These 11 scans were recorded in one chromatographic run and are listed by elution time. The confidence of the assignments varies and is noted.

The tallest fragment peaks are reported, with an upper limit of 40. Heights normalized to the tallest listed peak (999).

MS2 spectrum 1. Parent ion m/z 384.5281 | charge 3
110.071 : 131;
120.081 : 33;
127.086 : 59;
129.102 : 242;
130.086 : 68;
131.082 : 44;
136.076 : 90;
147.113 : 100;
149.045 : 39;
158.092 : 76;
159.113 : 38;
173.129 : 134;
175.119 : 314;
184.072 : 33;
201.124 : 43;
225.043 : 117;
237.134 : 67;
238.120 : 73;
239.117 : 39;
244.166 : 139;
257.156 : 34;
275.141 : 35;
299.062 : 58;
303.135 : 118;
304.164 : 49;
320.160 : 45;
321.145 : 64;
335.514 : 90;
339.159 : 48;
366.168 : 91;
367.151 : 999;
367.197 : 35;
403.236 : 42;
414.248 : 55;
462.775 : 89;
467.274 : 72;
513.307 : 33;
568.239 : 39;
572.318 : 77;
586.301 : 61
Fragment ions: 129.102 [y1-H2O] | 244.166 [y2] | 110.071 [immonium H] | 147.113 [y1] | 130.086 [y1-NH3] | 237.134 [b2] | 568.239 [b5] | 257.156 [y5++] | 513.307 [y5]
Best candidate: VHESDAPTAPK
Estimated probability: 98%
Calculated monoisotopic mass: 1150.5619 Da | Explained intensity: 21% | Observed mass: 1150.562 Da

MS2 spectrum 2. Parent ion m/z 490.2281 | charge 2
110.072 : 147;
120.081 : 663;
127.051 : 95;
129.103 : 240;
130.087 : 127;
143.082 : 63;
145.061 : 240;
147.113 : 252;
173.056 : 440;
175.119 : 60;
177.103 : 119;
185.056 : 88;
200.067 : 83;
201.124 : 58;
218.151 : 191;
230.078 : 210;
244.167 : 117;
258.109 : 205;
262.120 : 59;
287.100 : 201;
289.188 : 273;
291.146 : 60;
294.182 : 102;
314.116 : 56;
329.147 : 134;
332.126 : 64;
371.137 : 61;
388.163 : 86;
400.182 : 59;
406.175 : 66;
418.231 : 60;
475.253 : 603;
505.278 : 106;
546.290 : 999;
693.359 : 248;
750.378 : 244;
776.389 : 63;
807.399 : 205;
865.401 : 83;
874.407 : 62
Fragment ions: 546.290 [y6] | 120.081 [immonium F] | 475.253 [y5] | 173.056 [b2] | 289.188 [y3] | 147.113 [y1] | 693.359 [y7] | 750.378 [y8] | 145.061 [a2] | 129.103 [y1-H2O] | 230.078 [b3] | 258.109 [internal AGE] | 807.399 [y9] | 287.100 [b4] | 218.151 [y2] | 329.147 [internal AGEA] | 130.087 [y1-NH3] | 143.082 [internal AA] | 418.231 [y4] | 262.120 [internal GGF] | 201.124 [y2-NH3]
Best candidate: DGGGFAGEAAK
Estimated probability: 99%
Calculated monoisotopic mass: 978.4407 Da | Explained intensity: 78% | Observed mass: 978.442 Da

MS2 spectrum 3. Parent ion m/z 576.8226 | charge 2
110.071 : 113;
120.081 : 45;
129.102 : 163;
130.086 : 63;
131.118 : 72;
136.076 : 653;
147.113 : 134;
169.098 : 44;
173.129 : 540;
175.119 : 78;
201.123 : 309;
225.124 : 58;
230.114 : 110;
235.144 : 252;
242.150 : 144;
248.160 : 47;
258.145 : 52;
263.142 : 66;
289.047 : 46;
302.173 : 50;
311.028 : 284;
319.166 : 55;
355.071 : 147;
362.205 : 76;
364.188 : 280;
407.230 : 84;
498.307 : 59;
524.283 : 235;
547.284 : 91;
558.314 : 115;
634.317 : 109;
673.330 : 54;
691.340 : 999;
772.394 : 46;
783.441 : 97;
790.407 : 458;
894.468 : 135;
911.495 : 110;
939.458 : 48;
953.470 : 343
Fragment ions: 129.102 [y1-H2O] | 242.150 [b2] | 894.468 [y8-NH3] | 147.113 [y1] | 110.071 [immonium H] | 911.495 [y8] | 783.441 [y7] | 130.086 [y1-NH3] | 498.307 [y4] | 225.124 [b2-NH3] | 248.160 [y2]
Best candidate: LQQAVDHLTK
Estimated probability: 90%
Calculated monoisotopic mass: 1151.6299 Da | Explained intensity: 16% | Observed mass: 1151.631 Da

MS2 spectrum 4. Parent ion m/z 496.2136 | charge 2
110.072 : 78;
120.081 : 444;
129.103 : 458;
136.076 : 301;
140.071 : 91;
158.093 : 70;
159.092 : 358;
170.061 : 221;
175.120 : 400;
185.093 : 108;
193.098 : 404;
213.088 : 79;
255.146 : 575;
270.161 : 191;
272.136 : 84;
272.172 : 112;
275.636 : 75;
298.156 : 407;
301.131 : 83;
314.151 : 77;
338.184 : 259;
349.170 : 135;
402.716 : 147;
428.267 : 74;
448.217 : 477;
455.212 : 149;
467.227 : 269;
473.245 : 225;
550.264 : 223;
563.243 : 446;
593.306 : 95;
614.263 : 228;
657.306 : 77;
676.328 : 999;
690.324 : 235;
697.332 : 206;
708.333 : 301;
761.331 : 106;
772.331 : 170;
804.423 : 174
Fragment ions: 120.081 [immonium F] | 175.120 [y1] | 136.076 [immonium Y] | 467.227 [y3] | 338.184 [y2] | 614.263 [y4] | 550.264 [y4-CH4SO] | 697.332 [y5-CH4SO] | 761.331 [y5] | 213.088 [b2-H2O] | 158.093 [y1-NH3]
Best candidate: ETFM(ox)EYR
Estimated probability: 99%
Calculated monoisotopic mass: 990.4117 Da | Explained intensity: 27% | Observed mass: 990.413 Da

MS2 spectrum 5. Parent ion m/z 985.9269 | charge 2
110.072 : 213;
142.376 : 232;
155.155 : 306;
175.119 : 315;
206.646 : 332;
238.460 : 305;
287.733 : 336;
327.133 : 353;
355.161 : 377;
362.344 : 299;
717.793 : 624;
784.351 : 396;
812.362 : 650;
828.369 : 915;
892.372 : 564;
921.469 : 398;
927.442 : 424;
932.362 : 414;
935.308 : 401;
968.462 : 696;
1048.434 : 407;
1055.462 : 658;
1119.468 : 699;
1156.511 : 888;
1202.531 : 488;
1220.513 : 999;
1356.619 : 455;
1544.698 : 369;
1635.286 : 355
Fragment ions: 1220.513 [y10] | 1156.511 [y10-CH4SO] | 1119.468 [y9] | 1055.462 [y9-CH4SO] | 784.351 [y6] | 1544.698 [y14-CH4SO] | 175.119 [y1]
Best candidate: TSSSSTSLTSTM(ox)ETSEYR
Estimated probability: 60%
Observed mass: 1969.839 Da

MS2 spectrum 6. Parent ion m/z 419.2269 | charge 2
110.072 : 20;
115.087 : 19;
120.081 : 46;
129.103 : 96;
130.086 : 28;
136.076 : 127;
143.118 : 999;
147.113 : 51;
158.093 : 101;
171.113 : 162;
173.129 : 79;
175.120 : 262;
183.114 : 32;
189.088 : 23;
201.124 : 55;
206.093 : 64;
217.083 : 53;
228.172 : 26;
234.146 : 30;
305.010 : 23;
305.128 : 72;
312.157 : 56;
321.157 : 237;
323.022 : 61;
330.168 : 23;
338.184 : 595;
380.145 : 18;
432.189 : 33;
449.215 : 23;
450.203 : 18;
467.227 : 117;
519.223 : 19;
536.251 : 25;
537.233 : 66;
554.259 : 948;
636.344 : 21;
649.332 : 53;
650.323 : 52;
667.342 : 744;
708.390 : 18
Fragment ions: 143.118 [a2] | 554.259 [y4] | 667.342 [y5] | 338.184 [y2] | 175.120 [y1] | 321.157 [y2-NH3] | 171.113 [b2] | 136.076 [immonium Y] | 467.227 [y3] | 158.093 [y1-NH3] | 173.129 [internal IS-CO] | 537.233 [y4-NH3] | 312.157 [internal ISE-H2O] | 201.124 [internal IS] | 217.083 [internal SE] | 649.332 [y5-H2O] | 650.323 [y5-NH3] | 183.114 [internal IS-H2O] | 536.251 [y4-H2O] | 189.088 [internal SE-CO] | 330.168 [internal ISE] | 449.215 [y3-H2O] | 450.203 [y3-NH3] | 380.145 [internal SEY]
Best candidate: GIISEYR
Estimated probability: 99%
Calculated monoisotopic mass: 836.4392 Da | Explained intensity: 89% | Observed mass: 836.439 Da

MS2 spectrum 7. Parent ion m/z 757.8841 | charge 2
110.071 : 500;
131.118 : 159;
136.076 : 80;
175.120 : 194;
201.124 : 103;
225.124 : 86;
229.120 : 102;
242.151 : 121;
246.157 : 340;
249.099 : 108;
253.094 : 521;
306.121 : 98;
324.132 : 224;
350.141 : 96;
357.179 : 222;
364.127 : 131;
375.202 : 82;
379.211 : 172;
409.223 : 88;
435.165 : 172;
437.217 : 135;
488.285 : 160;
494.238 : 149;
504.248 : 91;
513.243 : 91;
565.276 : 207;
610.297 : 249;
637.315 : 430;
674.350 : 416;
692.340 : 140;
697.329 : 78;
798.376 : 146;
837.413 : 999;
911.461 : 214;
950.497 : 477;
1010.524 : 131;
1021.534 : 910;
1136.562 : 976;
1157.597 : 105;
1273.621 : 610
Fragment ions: 837.413 [y7] | 1136.562 [y10] | 1021.534 [y9] | 1273.621 [y11] | 253.094 [internal HD] | 110.071 [immonium H] | 950.497 [y8] | 637.315 [y11++] | 674.350 [y6] | 246.157 [y2] | 324.132 [internal HDA] | 565.276 [b5] | 175.120 [y1] | 379.211 [b3] | 488.285 [y4] | 494.238 [b4] | 692.340 [y12-H2O++] | 437.217 [internal HDAI] | 242.151 [b2] | 225.124 [b2-NH3] | 375.202 [y3] | 136.076 [immonium Y]
Best candidate: IQHDAIYGEIEAR
Estimated probability: 99%
Calculated monoisotopic mass: 1513.7525 Da | Explained intensity: 77% | Observed mass: 1513.754 Da
Likely co-fragmented peptide: VEQFVLTSPHDNK (2+, m/z 757.39): 229.120 [b2] | 357.179 [b3] | 504.248 [b4] | 513.243 [y4] | 610.297 [y5] | 697.329 [y6] | 798.376 [y7] | 911.461 [y8] | 1010.524 [y9] | 1157.597 [y10]

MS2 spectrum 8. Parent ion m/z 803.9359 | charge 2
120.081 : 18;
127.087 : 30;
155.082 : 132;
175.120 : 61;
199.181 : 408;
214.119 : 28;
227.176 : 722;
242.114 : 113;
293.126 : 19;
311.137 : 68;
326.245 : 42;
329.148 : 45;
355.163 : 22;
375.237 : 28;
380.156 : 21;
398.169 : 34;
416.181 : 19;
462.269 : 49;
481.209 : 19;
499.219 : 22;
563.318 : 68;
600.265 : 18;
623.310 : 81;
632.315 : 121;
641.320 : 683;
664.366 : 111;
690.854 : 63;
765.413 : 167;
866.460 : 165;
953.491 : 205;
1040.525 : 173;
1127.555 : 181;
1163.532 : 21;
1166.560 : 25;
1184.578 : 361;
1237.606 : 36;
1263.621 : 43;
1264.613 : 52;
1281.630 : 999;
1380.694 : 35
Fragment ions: 1281.630 [y13] | 227.176 [b2] | 641.320 [y13++] | 199.181 [a2] | 1184.578 [y12] | 953.491 [y9] | 1127.555 [y11] | 1040.525 [y10] | 765.413 [y7] | 866.460 [y8] | 155.082 [internal PG] | 632.315 [y13-H2O++] | 242.114 [internal PGS] | 664.366 [y6] | 563.318 [y5] | 690.854 [y14++] | 175.120 [y1] | 1264.613 [y13-NH3] | 462.269 [y4] | 329.148 [internal PGSS] | 1263.621 [y13-H2O] | 326.245 [b3] | 1380.694 [y14] | 127.087 [internal PG-CO] | 375.237 [y3] | 1166.560 [y12-H2O] | 416.181 [internal PGSSS]
Best candidate: LLVPGSSSTTTTSSLR
Estimated probability: 99%
Calculated monoisotopic mass: 1605.8574 Da | Explained intensity: 93% | Observed mass: 1605.857 Da

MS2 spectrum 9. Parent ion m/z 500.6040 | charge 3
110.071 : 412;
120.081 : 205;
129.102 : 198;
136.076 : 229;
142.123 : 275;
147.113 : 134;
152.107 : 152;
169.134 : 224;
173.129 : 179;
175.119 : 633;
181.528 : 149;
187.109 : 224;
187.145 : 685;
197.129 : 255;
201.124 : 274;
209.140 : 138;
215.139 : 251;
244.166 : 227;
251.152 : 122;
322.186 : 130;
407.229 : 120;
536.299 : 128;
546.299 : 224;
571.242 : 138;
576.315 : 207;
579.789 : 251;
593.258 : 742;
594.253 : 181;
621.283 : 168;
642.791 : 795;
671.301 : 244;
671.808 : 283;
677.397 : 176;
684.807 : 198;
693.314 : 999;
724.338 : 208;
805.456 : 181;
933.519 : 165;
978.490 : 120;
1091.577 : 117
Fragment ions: 187.145 [a2] | 175.119 [y1] | 110.071 [immonium H] | 197.129 [b2-H2O] | 215.139 [b2] | 546.299 [y4-H2O] | 120.081 [immonium F] | 805.456 [y6] | 933.519 [y7]
Best candidate: LTQSHQLQEFLR
Estimated probability: 90%
Calculated monoisotopic mass: 1498.7892 Da | Explained intensity: 28% | Observed mass: 1498.790 Da

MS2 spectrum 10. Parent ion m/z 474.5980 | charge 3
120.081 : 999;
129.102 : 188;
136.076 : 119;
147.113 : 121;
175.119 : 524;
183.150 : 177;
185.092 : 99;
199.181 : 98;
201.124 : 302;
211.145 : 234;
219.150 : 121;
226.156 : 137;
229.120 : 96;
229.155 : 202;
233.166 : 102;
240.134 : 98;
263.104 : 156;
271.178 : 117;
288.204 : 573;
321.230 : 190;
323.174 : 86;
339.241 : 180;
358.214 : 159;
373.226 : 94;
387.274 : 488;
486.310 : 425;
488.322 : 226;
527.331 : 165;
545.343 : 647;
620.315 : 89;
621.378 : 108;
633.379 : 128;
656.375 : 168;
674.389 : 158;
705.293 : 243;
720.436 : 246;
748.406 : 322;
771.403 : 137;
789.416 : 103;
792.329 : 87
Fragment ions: 120.081 [immonium F] | 545.343 [y5] | 288.204 [y2] | 175.119 [y1] | 387.274 [y3] | 486.310 [b4] | 748.406 [b6] | 201.124 [internal TV] | 211.145 [internal PL] | 488.322 [y4] | 321.230 [b3-H2O] | 339.241 [b3] | 183.150 [internal PL-CO] | 656.375 [y6-H2O] | 527.331 [y5-H2O] | 358.214 [internal PLF] | 674.389 [y6] | 263.104 [internal FD] | 771.403 [y7-H2O] | 226.156 [b2] | 633.379 [b5] | 271.178 [y2-NH3] | 789.416 [y7] | 620.315 [internal PLFFD]
Best candidate: KPLFFDEGTVLR
Estimated probability: 99%
Calculated monoisotopic mass: 1420.7715 Da | Explained intensity: 76% | Observed mass: 1420.772 Da

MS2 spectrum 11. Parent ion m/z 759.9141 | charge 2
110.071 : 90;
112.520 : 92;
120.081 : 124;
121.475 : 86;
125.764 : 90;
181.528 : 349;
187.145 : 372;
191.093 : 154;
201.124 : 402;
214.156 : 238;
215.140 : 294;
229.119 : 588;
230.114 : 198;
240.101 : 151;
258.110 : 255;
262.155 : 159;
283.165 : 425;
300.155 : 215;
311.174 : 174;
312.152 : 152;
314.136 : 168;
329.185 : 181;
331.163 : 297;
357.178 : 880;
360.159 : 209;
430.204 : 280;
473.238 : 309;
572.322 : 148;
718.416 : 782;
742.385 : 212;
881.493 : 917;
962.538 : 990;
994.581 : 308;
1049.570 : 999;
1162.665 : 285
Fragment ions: 1049.570 [y9] | 962.538 [y8] | 357.178 [b3] | 718.416 [y6] | 229.119 [b2] | 201.124 [a2] | 473.238 [internal PFDL] | 1162.665 [y10] | 258.110 [internal EQ] | 360.159 [internal PFD] | 230.114 [internal EQ-CO] | 329.185 [a3] | 240.101 [internal EQ-H2O] | 120.081 [immonium F]
Best candidate: VEQISPFPFDLVK
Estimated probability: 90%
Calculated monoisotopic mass: 1517.8130 Da | Explained intensity: 55% | Observed mass: 1517.814 Da

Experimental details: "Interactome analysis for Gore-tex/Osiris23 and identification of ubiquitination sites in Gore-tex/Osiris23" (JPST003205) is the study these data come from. The sample derives from Drosophila melanogaster. The study asks how the ER protein Gore-tex/Osiris23 (Gox) drives nanopore formation in Drosophila olfactory hair cuticle through ER-phagy and endocytosis. Affinity purification mass spectrometry of tagged Gox expressed in S2 cells was used to find interacting proteins, and a PTM analysis mapped Gox ubiquitination sites. Experimental condition: strain: Schneider 2 (S2) cells; material: cultured cells; medium: Sf-900II serum-free medium. The proteins underwent trypsin digestion.